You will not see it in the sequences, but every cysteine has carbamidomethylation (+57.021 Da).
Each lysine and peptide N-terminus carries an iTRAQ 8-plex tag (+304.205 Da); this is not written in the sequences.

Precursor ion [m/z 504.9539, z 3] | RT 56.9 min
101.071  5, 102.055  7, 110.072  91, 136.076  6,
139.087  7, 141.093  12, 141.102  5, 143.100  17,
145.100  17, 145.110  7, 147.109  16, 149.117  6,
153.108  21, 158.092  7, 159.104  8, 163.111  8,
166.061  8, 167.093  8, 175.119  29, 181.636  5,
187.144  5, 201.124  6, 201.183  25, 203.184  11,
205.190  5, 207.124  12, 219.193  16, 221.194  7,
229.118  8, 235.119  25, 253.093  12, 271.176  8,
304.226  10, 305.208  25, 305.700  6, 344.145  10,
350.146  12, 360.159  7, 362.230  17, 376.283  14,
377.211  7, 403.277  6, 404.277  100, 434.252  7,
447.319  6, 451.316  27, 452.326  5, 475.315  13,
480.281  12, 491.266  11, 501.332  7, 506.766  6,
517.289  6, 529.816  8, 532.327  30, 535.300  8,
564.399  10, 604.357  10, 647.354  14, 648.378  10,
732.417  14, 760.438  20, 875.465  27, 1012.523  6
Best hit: VPHDLDMLLR, probability 99%
PTMs: only the fixed ones
Elemental formula: C60[13C]7H113N18[15N]O18S
Calculated monoisotopic mass: 1511.8437 Da
Precursor mass error: -2.5 ppm
Share of listed intensity explained: 52%
Bond coverage: 7 of 9
Species: Homo sapiens
Measured neutral mass: 1511.840 Da
Order taken from the database: M7-L9
Peak annotations: y_1 +R = 175.119, y_4 +MLL = 532.327, y_5 +D = 647.354, y_6 +L = 760.438, y_7 +D = 875.465, y_8 +H = 1012.523, y_8++ = 506.766, b_1 +V = 404.277, b_2 +P = 501.332, b_4++ +HD = 377.211, b_6++ +LD = 491.266, y_1-NH3 = 158.092, y_2-NH3 = 271.176, a_1 = 376.283, internal DL-CO = 201.124, internal PH-CO = 207.124, internal DL = 229.118, internal PH = 235.119, internal HD = 253.093, internal DLD = 344.145, internal PHD = 350.146, internal LDM = 360.159, imm. H = 110.072

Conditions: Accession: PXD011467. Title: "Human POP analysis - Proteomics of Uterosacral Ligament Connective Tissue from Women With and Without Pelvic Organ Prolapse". In terms of species, the sample is from Homo sapiens. The study looks for proteins that differ in uterosacral ligament connective tissue between women with pelvic organ prolapse and control women. Tissue from four prolapse patients and four controls was labelled with iTRAQ, and the labelled samples were pooled and analysed together; candidates were checked by western blot. Experimental condition: material: uterosacral ligament connective tissue. Proteins were proteolysed with trypsin. Instrument of acquisition: Q Exactive.